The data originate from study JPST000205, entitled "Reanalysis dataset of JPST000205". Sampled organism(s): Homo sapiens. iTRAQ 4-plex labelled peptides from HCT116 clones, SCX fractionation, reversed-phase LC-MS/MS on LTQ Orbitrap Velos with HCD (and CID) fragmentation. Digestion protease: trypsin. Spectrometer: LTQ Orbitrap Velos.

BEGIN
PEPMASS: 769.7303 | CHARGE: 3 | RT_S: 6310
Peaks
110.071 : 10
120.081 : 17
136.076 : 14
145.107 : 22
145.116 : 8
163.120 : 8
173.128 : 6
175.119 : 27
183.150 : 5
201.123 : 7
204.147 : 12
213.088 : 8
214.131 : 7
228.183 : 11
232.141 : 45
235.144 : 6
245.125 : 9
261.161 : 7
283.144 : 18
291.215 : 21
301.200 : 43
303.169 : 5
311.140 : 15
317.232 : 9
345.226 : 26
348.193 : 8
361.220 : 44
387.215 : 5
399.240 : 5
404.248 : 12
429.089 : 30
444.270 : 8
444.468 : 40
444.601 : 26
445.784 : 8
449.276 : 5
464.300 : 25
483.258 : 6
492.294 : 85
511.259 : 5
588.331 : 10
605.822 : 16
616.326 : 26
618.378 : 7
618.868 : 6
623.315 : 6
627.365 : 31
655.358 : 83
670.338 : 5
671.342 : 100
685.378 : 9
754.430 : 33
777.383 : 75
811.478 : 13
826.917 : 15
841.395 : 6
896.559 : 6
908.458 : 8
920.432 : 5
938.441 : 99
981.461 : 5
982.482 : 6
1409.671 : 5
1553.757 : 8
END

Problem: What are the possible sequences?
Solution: (+144.10)-SIFYVPDMK(+144.10)PSMFDVSR
Assignment confidence: 0.99

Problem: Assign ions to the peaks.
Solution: y10^2 (671.342), y8 (938.441), b3 (492.294), b4 (655.358), y12^2 (777.383), b1 (232.141), y3 (361.220), b5 (754.430), a4 (627.365), y1 (175.119), int(PDMK(+144.10)) (616.326), b2 (345.226), a3 (464.300), int(FY-CO) (283.144), imm(F) (120.081), y9^2 (605.822), y13^2 (826.917), int(FY) (311.140), imm(Y) (136.076), a1 (204.147), int(MK(+144.10)) (404.248), int(MK(+144.10)PS) (588.331), y2-NH3 (245.125), b9^2 (685.378), a2 (317.232), y12 (1553.757), int(PD) (213.088), int(IF) (261.161), y7 (841.395), y5 (623.315), y8-H2O (920.432)

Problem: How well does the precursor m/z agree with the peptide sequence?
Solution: That is an error of +0.3 ppm, since the calculated m/z is 769.7300.